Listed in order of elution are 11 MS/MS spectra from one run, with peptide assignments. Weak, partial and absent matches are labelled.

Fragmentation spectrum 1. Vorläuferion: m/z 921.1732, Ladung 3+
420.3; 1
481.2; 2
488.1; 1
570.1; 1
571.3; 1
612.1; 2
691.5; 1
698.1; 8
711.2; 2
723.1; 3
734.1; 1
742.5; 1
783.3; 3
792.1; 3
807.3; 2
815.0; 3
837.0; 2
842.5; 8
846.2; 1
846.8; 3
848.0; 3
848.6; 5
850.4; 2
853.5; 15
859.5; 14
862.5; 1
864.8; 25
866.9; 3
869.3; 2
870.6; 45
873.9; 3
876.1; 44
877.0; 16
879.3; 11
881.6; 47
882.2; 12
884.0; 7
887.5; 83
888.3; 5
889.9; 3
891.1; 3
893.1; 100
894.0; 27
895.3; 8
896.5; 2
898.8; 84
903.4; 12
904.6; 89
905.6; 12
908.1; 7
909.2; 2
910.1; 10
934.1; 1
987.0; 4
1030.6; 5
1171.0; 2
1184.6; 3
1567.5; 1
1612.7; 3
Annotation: nothing assigned
Candidate: no confident match

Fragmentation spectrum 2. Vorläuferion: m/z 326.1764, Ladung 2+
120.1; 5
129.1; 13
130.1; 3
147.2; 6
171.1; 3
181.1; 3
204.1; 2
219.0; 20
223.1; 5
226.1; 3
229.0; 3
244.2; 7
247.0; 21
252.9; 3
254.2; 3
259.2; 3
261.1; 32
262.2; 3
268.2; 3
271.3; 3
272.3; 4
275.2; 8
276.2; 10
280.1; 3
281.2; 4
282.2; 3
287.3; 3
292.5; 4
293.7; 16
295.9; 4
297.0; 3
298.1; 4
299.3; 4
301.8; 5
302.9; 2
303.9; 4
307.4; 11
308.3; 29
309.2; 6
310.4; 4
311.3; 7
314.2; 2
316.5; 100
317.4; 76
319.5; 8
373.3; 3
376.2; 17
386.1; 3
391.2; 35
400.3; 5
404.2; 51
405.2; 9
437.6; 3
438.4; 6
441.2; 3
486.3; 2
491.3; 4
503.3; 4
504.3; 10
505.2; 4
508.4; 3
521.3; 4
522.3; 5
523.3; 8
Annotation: nothing assigned
Candidate: no peptide assigned

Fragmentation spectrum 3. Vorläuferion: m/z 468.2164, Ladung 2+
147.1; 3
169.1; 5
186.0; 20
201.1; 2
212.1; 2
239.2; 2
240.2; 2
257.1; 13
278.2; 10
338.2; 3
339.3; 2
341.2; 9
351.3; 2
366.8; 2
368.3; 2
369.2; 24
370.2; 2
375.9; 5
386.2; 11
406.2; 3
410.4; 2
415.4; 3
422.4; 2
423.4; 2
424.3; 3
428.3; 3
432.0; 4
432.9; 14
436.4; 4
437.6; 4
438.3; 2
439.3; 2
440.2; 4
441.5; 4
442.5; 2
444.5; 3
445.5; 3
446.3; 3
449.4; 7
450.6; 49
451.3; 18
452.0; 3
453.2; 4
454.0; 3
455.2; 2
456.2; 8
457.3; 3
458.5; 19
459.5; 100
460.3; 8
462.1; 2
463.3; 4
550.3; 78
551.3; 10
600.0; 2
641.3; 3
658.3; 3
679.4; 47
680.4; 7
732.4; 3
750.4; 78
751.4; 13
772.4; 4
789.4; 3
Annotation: 147.1 = y_1 +K, 278.2 = y_2 +M, 406.2 = y_3 +Q, 463.3 = y_4 +G, 550.3 = y_5 +S, 679.4 = y_6 +E, 750.4 = y_7 +A, 432.9 = y_8++ +N, 186.0 = b_2 +AN, 257.1 = b_3 +A, 386.2 = b_4 +E, 658.3 = b_7 +SGQ, 789.4 = b_8 +M, 732.4 = y_7-H2O, 169.1 = b_2-NH3, 239.2 = b_3-H2O, 240.2 = b_3-NH3, 369.2 = b_4-NH3, 456.2 = b_5-NH3, 641.3 = b_7-NH3, 772.4 = b_8-NH3, 459.5 = precursor-H2O++, 370.2 = b_4-NH3 M+1, 457.3 = b_5-NH3 M+1, 551.3 = y_5 M+1, 680.4 = y_6 M+1, 751.4 = y_7 M+1
Candidate: ANAESGQMK (confidence 0.99)
Theoretical neutral mass: 934.4178 Da; Cleavages seen: 8 of 8

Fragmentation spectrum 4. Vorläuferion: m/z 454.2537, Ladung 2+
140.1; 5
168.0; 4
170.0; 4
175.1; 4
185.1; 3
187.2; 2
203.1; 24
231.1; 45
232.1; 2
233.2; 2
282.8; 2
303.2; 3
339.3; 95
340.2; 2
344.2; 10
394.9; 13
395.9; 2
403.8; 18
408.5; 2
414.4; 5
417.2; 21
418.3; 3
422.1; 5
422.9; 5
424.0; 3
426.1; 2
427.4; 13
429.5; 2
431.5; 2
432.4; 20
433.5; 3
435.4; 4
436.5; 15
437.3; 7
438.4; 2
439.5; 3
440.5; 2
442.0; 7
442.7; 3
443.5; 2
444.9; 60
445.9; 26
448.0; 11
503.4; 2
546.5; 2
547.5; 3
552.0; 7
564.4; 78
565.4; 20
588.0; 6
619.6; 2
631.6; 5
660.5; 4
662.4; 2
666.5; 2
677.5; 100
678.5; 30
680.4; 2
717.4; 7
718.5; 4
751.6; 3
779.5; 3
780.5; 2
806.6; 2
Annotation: 175.1 = y_1 +R, 303.2 = y_2 +K, 417.2 = y_3 +N, 564.4 = y_4 +F, 677.5 = y_5 +I, 339.3 = y_5++, 806.6 = y_6 +E, 403.8 = y_6++, 231.1 = b_2 +TE, 344.2 = b_3 +I, 394.9 = y_6-H2O++, 203.1 = a_2, 444.9 = precursor-H2O++, 418.3 = y_3 M+1, 565.4 = y_4 M+1, 678.5 = y_5 M+1
Candidate: TEIFNKR (confidence 0.95)
Theoretical neutral mass: 906.4923 Da; Cleavages seen: 6 of 6

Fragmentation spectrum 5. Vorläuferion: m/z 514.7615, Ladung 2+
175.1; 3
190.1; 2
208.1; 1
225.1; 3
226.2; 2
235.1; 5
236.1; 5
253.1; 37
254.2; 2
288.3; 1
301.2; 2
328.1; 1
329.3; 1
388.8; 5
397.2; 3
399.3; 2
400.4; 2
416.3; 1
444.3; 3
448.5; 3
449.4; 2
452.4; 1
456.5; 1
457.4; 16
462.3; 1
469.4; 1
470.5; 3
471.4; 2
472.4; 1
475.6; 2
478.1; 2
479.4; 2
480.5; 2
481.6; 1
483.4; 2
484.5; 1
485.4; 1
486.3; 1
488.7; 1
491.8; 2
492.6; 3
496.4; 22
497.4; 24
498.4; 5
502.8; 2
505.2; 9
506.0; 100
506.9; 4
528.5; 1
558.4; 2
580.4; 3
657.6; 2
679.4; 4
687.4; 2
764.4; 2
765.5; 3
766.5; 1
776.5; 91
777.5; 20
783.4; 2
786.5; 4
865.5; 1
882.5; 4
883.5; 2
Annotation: 580.4 = y_5, 679.4 = y_6 +V, 776.5 = y_7 +P, 388.8 = y_7++, 457.4 = y_8++ +H, 253.1 = b_2 +DH, 783.4 = b_7, 882.5 = b_8 +V, 235.1 = b_2-H2O, 225.1 = a_2, 506.0 = precursor-H2O++, 777.5 = y_7 M+1, 883.5 = b_8 M+1
Candidate: DHPVGNYVK (confidence 0.95)
Theoretical neutral mass: 1027.5087 Da; Cleavages seen: 6 of 8

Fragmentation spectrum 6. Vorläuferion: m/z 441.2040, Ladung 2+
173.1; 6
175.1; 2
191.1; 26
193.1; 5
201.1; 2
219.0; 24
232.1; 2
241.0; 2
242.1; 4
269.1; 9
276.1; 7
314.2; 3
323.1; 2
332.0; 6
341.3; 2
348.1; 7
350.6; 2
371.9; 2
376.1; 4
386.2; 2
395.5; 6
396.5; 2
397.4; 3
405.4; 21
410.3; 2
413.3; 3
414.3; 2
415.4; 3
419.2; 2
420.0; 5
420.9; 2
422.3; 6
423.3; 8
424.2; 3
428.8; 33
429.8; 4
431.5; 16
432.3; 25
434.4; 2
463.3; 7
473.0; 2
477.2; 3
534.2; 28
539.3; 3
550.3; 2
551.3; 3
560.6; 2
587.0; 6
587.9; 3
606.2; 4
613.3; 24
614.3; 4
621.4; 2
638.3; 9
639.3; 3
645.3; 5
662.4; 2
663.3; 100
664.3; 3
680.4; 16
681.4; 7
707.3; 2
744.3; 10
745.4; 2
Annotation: 175.1 = y_1 +R, 276.1 = y_2 +T, 405.4 = y_3 +E, 534.2 = y_4 +E, 663.3 = y_5 +E, 219.0 = b_2 +AF, 348.1 = b_3 +E, 477.2 = b_4 +E, 606.2 = b_5 +E, 707.3 = b_6 +T, 645.3 = y_5-H2O, 201.1 = b_2-H2O, 191.1 = a_2, 432.3 = precursor-H2O++, 664.3 = y_5 M+1
Candidate: AFEEETR (confidence 0.80)

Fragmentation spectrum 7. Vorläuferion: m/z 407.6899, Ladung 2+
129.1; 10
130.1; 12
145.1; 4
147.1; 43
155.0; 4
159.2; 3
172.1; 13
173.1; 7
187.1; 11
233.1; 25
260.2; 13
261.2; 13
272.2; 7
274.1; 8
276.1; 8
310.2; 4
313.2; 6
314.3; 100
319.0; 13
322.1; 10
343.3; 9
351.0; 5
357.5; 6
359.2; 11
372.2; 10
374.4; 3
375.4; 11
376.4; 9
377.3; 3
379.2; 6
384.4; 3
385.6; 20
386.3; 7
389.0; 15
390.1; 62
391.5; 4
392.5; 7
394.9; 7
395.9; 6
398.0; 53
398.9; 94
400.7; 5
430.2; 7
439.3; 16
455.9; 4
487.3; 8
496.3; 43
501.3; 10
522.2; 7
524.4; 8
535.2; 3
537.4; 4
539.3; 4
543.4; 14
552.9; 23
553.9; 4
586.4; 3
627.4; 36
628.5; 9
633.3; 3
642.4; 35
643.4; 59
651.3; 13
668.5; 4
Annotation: 147.1 = y_1 +K, 276.1 = y_2 +E, 439.3 = y_3 +Y, 496.3 = y_4 +G, 643.4 = y_5 +F, 379.2 = y_6++ +N, 172.1 = b_2 +GN, 319.0 = b_3 +F, 539.3 = b_5 +GY, 129.1 = y_1-H2O, 130.1 = y_1-NH3, 155.0 = b_2-NH3, 359.2 = b_4-NH3, 522.2 = b_5-NH3, 651.3 = b_6-NH3, 398.9 = precursor-H2O++
Candidate: GNFGYEK (confidence 0.90)
Theoretical neutral mass: 813.3657 Da; Cleavages seen: 6 of 6

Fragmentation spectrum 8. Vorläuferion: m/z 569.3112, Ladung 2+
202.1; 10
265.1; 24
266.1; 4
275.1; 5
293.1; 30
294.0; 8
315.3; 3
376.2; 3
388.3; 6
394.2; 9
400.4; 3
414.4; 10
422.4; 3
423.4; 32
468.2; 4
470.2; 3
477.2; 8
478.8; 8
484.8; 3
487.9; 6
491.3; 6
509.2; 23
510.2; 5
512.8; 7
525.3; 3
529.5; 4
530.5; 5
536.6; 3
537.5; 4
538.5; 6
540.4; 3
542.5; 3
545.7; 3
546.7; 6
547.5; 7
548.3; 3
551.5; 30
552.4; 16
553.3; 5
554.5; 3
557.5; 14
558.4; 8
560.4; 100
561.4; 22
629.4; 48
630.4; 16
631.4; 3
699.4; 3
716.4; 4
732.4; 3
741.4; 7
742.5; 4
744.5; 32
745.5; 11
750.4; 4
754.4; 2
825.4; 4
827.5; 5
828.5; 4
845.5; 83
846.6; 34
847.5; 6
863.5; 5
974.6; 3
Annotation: nothing assigned
Candidate: no peptide assigned

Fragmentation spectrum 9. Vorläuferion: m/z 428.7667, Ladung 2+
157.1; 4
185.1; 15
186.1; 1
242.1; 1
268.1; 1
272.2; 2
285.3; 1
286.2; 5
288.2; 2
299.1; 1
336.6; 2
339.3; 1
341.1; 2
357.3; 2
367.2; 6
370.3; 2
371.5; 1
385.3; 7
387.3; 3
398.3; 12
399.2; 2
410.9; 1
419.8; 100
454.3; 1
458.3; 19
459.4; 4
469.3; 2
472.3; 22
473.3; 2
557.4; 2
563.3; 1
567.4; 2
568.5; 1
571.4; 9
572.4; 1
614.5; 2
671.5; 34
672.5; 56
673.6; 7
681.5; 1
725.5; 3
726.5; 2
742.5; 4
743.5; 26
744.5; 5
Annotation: 288.2 = y_2 +LR, 387.3 = y_3 +V, 672.5 = y_6 +GLD, 743.5 = y_7 +A, 185.1 = b_2 +IA, 370.3 = y_3-NH3, 725.5 = y_7-H2O, 419.8 = precursor-H2O++, 673.6 = y_6 M+1, 726.5 = y_7-H2O M+1, 744.5 = y_7 M+1
Candidate: IAGLDVLR (confidence 0.70)

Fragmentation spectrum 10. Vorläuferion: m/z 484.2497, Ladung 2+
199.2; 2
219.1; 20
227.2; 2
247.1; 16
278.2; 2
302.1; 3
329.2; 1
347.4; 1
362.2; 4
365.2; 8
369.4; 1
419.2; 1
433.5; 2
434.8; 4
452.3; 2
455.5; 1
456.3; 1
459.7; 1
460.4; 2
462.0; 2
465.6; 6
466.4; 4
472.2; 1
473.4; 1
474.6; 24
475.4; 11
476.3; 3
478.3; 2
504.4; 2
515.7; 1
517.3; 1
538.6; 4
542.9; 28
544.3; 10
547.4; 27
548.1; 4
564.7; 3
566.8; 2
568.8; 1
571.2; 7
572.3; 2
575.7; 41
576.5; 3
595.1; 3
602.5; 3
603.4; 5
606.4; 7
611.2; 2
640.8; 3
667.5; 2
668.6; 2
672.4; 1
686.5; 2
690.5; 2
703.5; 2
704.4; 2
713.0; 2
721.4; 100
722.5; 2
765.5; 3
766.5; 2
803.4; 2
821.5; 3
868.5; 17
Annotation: 365.2 = y_3 +SMK, 606.4 = y_5 +QL, 721.4 = y_6 +D, 868.5 = y_7 +F, 434.8 = y_7++, 247.1 = b_2 +VF, 362.2 = b_3 +D, 603.4 = b_5 +QL, 821.5 = b_7 +SM, 460.4 = y_4-H2O, 219.1 = a_2, 722.5 = y_6 M+1
Candidate: VFDQLSMK (confidence 0.98)
Theoretical neutral mass: 966.4845 Da; Cleavages seen: 5 of 7

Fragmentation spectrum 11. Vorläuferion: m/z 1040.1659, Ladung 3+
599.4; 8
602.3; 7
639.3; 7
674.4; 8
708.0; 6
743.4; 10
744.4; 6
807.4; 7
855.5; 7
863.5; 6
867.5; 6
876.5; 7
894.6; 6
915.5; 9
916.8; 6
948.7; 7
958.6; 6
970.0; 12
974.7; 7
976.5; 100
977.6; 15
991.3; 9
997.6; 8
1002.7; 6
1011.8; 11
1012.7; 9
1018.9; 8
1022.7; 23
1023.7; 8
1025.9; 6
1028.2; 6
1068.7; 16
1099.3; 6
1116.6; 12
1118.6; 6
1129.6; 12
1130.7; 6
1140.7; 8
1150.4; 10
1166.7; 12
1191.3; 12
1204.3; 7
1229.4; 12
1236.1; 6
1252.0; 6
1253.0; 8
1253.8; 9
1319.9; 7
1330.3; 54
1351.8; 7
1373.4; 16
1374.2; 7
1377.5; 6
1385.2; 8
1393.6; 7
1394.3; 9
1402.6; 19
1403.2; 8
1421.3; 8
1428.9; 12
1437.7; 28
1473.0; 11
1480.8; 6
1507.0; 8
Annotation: 674.4 = y_6, 915.5 = y_9 +GAL, 1129.6 = y_11 +VD, 708.0 = y_13++ +WV, 743.4 = y_14++ +A, 916.8 = y_18++, 1394.3 = y_26++, 863.5 = b_8, 1140.7 = b_10 +NY, 1166.7 = b_22++, 1373.4 = b_26++, 1473.0 = b_28++ +QA, 1130.7 = y_11 M+1
Candidate: IFASDSEINYFSGDSAWVVDGALNVSQAR (confidence 0.85)
Theoretical neutral mass: 3117.4680 Da; Cleavages seen: 12 of 28

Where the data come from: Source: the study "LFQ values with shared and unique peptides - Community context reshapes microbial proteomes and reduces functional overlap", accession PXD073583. Cell pellets sonicated, proteins separated by SDS-PAGE with in-gel digestion, or S-Trap plus basic pH reversed-phase fractionation for pairwise pellets; supernatants enriched with StrataClean beads then gel. C18 nanoLC, CID data-dependent MS/MS on LTQ Orbitrap, Velos Pro or Elite. Conditions of this sample: medium: YCFA medium. Proteins were digested with trypsin. Fragmentation by CID. MS2 resolution: low (0.5 m/z tolerance).